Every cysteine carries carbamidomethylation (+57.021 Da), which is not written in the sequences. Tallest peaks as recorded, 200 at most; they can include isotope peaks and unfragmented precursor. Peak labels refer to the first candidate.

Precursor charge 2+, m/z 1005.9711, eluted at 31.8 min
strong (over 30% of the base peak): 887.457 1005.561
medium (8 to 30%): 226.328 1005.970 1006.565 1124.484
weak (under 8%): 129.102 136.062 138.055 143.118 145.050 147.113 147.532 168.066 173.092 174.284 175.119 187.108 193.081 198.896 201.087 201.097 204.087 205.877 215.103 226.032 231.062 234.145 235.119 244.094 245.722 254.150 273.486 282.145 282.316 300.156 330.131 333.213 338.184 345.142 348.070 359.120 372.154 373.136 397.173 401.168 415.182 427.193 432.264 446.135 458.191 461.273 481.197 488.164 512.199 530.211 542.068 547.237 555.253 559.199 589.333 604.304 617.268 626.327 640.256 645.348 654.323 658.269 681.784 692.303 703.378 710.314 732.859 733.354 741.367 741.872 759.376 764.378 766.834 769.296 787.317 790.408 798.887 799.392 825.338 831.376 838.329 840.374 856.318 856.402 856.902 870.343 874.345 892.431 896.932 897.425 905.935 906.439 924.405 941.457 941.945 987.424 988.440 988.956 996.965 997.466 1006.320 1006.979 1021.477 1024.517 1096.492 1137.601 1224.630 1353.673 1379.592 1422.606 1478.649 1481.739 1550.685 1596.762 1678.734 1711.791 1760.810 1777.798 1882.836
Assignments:
| m/z | ion |
|---|---|
| 147.113 | y_1+ +K |
| 234.145 | y_2+ +S |
| 333.213 | y_3+ +V |
| 461.273 | y_4+ +Q |
| 589.333 | y_5+ +Q |
| 703.378 | y_6+ +N |
| 790.408 | y_7+ +S |
| 887.457 | y_8+ +P |
| 1024.517 | y_9+ +H |
| 1137.601 | y_10+ +L |
| 1224.630 | y_11+ +S |
| 1353.673 | y_12+ +E |
| 1481.739 | y_13+ +Q |
| 741.367 | y_13++ |
| 1596.762 | y_14+ +D |
| 798.887 | y_14++ |
| 1711.791 | y_15+ +D |
| 856.402 | y_15++ |
| 905.935 | y_16++ +V |
| 941.457 | y_17++ +A |
| 201.087 | b_2+ +EA |
| 300.156 | b_3+ +V |
| 415.182 | b_4+ +D |
| 530.211 | b_5+ +D |
| 658.269 | b_6+ +Q |
| 787.317 | b_7+ +E |
| 874.345 | b_8+ +S |
| 987.424 | b_9+ +L |
| 1124.484 | b_10+ +H |
| 1422.606 | b_13+ +PSN |
| 1550.685 | b_14+ +Q |
| 1678.734 | b_15+ +Q |
| 1777.798 | b_16+ +V |
| 129.102 | y_1-H2O+ |
| 604.304 | y_11-NH3++ |
| 732.859 | y_13-NH3++ |
| 896.932 | y_16-H2O++ |
| 282.145 | b_3-H2O+ |
| 397.173 | b_4-H2O+ |
| 512.199 | b_5-H2O+ |
| 640.256 | b_6-H2O+ |
| 769.296 | b_7-H2O+ |
| 766.834 | b_14-H2O++ |
| 924.405 | b_17-NH3++ |
| 173.092 | a_2+ |
| 1096.492 | a_10+ |
| 996.965 | parent-H2O++ |
| 1005.970 | parent++ |
| 187.108 | int. VS |
| 215.103 | int. VD |
| 231.062 | int. DD |
| 235.119 | int. HP |
| 244.094 | int. DQ |
| 330.131 | int. VDD |
| 338.184 | int. SLH |
| 345.142 | int. QES |
| 359.120 | int. DDQ |
| 373.136 | int. DQE |
| 401.168 | int. AVDD |
| 427.193 | int. PSNQ |
| 458.191 | int. VDDQ |
| 488.164 | int. DDQE |
| 555.253 | int. PSNQQ |
| 654.323 | int. PSNQQV |
| 741.872 | y_13++ isotope |
| 799.392 | y_14++ isotope |
| 856.902 | y_15++ isotope |
| 906.439 | y_16++ isotope |
| 997.466 | parent-H2O++ isotope |
Best candidate: EAVDDQESLHPSNQQVSK
Match probability: 99%
PTMs: none; Molecular formula: C82H131N25O34; Calculated monoisotopic mass: 2009.9290 Da; Bond coverage: 17 of 17; Organism: Rattus norvegicus; Neutral mass: 2009.928 Da; Stretches of unproven order: none

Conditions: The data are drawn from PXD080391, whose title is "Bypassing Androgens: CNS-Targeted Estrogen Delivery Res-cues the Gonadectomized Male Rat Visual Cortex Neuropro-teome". Derived from Rattus norvegicus. Conditions of this sample: strain: Brown Norway; material: visual cortex; treatment: orchiectomy. enzyme=trypsin. For these measurements the instrument was Orbitrap Exploris 480.